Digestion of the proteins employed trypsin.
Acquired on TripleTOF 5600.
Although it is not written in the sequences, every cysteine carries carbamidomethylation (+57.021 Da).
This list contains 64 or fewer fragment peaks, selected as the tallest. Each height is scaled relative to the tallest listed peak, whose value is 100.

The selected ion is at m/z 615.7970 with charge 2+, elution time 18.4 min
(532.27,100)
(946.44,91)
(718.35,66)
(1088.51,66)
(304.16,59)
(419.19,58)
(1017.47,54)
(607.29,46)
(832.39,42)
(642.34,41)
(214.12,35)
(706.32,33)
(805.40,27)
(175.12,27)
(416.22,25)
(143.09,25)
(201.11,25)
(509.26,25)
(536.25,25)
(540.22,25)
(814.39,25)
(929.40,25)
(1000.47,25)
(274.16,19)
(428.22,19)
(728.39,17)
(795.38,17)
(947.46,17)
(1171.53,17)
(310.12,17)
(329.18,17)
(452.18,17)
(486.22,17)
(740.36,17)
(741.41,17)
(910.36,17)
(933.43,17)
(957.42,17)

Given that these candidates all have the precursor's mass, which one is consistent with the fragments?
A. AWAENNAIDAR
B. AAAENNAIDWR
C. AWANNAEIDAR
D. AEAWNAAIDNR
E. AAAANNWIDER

Answer: E
Per candidate, the matched b and y ions number 1 for A, 4 for B, 1 for C, 1 for D and 10 for E.

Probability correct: 0.99
Matched peaks:
- y1, 175.12
- b3, 214.12
- y2, 304.16
- y3, 419.19
- y4, 532.27
- y9-NH3(2+), 536.25
- prec-NH3(2+), 607.29
- y5, 718.35
- b8-NH3, 795.38
- y6-H2O, 814.39
- y6, 832.39
- y7-NH3, 929.40
- y7, 946.44
- y8, 1017.47
- y9, 1088.51